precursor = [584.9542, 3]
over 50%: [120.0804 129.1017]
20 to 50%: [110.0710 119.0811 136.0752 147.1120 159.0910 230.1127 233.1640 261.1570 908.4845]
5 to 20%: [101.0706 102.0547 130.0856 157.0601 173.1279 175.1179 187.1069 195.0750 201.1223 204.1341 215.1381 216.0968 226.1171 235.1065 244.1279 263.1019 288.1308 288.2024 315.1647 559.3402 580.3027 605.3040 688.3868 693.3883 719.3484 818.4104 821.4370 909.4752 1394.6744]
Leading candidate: TQEWFDKVDELTNK - 0.90
Molecular formula: C78H117N19O27
Monoisotopic mass: 1751.8366 Da
Explained intensity: 42%
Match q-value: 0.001
Precursor neutral mass: 1751.841 Da
Peptide ends: one end was not made by the enzyme
Stretches of unproven order: T1-Q2, W4-K7, D9-T12
Fragment matches: 147.1120 is y1; 261.1570 is y2; 719.3484 is y6; 818.4104 is y7; 1394.6744 is y11; 230.1127 is b2; 129.1017 is y1-H2O; 130.0856 is y1-NH3; 244.1279 is y2-NH3; 101.0706 is immonium Q; 102.0547 is immonium E; 120.0804 is immonium F; 159.0910 is immonium W

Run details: For digestion, trypsin was used. The measurements were made on Q Exactive. Fragment m/z values are singly charged equivalents where a charge could be assigned, and as recorded otherwise.